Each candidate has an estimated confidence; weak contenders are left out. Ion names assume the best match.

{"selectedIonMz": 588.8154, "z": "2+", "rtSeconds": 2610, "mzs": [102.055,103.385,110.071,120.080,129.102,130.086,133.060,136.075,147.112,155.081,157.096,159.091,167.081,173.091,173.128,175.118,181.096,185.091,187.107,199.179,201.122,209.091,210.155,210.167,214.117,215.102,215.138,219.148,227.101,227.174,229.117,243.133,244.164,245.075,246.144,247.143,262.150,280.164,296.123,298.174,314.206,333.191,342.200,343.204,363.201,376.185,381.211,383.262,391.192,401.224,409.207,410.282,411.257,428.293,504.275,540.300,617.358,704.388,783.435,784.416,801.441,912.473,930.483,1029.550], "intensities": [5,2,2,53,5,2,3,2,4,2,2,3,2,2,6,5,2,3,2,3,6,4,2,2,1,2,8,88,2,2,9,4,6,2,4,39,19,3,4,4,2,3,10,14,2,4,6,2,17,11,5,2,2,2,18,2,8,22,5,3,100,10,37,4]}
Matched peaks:
175.118	y1 +R
262.150	y2 +S
391.192	y3 +E
504.275	y4 +I
617.358	y5 +L
704.388	y6 +S
801.441	y7 +P
401.224	y7^2+
930.483	y8 +E
1029.550	y9 +V
247.143	b2 +FV
376.185	b3 +E
783.435	y7-H2O
784.416	y7-NH3
912.473	y8-H2O
219.148	a2
157.096	int(PS-CO)
167.081	int(PS-H2O)
173.128	int(SL-CO)
185.091	int(PS)
199.179	int(LI-CO)
201.122	int(SL)
209.091	int(EP-H2O)
215.138	int(IE-CO)
227.101	int(EP)
227.174	int(LI)
229.117	int(VE)
243.133	int(IE)
280.164	int(PSL-H2O)
298.174	int(PSL)
314.206	int(SLI)
411.257	int(PSLI)
540.300	int(PSLIE)
102.055	imm E
120.080	imm F
Sequences that fit:
  FVEPSLIESR (0.99)
Chemical formula: C53H85N13O17
Cleavages seen: 9 of 9
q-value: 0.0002
Cleavage: one end was not made by the enzyme

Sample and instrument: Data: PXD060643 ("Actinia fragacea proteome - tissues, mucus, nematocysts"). Species of origin: Actinia fragacea. Experimental condition: extract: SDT buffer protein extract, trypsin digest. For digestion, trypsin was used. Which instrument and fragmentation? Q Exactive HF and HCD.